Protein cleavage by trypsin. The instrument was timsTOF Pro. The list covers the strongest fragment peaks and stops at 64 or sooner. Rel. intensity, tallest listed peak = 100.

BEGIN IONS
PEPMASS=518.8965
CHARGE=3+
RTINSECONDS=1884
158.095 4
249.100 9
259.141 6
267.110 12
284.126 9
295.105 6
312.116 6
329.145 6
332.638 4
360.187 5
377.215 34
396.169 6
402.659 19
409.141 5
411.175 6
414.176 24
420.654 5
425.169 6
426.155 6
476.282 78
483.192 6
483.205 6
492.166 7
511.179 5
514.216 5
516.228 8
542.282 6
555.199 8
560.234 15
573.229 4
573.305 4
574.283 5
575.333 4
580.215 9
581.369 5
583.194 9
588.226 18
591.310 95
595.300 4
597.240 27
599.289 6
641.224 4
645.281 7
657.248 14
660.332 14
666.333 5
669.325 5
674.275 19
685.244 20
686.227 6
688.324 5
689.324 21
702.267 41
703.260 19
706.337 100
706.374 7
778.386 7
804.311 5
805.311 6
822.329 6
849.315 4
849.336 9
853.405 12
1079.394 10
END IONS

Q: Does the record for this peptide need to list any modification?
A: Yes, report propionamide on C4 and deamidation on N7.

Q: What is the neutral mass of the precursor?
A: 1553.668 Da, found by subtracting 1.00728 from the m/z and multiplying the difference by 3.

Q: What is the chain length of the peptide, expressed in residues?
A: The peptide is 12 residues long.

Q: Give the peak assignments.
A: y3 +TTR = 377.215 | y4 +V = 476.282 | y5 +D = 591.310 | y6 +N(deam) = 706.337 | y7 +F = 853.405 | b3 +FEH = 414.176 | b4 +C(pam) = 588.226 | b5 +N = 702.267 | b6 +F = 849.336 | b6 2+ = 425.169 | b8 +N(deam)D = 1079.394 | y1-NH3 = 158.095 | y2-NH3 = 259.141 | y3-NH3 = 360.187 | y5-H2O = 573.305 | y5-NH3 = 574.283 | y6-H2O = 688.324 | b3-H2O = 396.169 | b5-NH3 = 685.244 | a5 = 674.275 | internal EH-H2O = 249.100 | internal EH = 267.110 | internal HC(pam)N = 426.155 | internal EHC(pam)N = 555.199

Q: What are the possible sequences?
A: FEHC(pam)NFN(deam)DVTTR
Confidence: 99%

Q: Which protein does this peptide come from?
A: CD59 glycoprotein (CD59, P13987), residues 67 to 78.

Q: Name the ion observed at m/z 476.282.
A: m/z 476.282 is labelled y4, which refers to the last 4 residues (VTTR), charge 1+.

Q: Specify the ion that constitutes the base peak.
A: The peak at m/z 706.337 is y6: the last 6 residues (NDVTTR), charge 1+.